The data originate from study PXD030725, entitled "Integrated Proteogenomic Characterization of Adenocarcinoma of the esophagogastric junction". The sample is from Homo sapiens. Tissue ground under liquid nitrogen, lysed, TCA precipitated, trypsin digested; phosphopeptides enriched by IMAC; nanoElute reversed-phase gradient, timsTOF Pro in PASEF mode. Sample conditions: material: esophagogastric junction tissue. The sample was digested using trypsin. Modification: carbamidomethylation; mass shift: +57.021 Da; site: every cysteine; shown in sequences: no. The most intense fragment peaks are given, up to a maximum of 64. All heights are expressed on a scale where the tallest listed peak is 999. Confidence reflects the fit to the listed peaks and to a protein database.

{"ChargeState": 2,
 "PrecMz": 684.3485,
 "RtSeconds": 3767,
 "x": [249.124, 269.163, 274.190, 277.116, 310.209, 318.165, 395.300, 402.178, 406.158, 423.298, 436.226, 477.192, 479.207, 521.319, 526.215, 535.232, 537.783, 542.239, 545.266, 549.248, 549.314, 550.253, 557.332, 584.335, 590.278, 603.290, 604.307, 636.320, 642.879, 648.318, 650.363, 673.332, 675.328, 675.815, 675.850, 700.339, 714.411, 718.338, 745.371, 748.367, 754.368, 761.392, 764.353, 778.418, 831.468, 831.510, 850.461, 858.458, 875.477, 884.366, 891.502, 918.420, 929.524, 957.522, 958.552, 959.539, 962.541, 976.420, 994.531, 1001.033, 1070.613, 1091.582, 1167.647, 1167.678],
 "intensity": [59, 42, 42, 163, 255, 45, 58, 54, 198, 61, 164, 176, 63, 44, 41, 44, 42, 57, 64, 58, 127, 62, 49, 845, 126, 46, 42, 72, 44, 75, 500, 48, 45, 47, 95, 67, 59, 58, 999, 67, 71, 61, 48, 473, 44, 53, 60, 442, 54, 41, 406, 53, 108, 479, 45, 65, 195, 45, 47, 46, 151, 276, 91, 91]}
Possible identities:
- FEEALQTIFNR [99%]
Mods: none
Monoisotopic mass: 1366.6881 Da
Share of listed intensity explained: 37%
From protein: Unconventional myosin-Id (MYO1D, O94832)
Location: 772-782
Protein's organism: Homo sapiens
Precursor neutral mass: 1366.682 Da
Residues the ladder does not order: F1-E2, F9-R11
Explained peaks:
y5	650.36
y6	778.42
y7	891.50
y9	1091.58
b3	406.16
y8	962.54
b4	477.19
y3	436.23
b2	277.12
y4	549.31
b5	590.28
prec-17^2+	675.85
b6-18	700.34
y6-17	761.39
a2	249.12
b6	718.34
y9-17^2+	537.78